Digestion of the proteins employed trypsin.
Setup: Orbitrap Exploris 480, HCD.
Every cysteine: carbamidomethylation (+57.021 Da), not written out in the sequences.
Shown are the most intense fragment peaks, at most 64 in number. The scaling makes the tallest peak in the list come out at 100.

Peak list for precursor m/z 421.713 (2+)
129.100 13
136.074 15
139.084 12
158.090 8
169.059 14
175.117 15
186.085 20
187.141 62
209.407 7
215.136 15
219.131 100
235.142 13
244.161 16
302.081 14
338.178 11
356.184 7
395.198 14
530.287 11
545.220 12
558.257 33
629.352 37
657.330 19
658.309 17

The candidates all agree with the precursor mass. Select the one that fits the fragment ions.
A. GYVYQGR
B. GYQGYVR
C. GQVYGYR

It is C, GQVYGYR. How many b and y ions match? 1 for A, 1 for B and 6 for C.

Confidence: confident, 99%
Fragment ions: Imm-Y at 136.074, a2 at 158.090, b2-NH3 at 169.059, y1 at 175.117, b2 at 186.085, y2 at 338.178, y3 at 395.198, y4 at 558.257, y5 at 657.330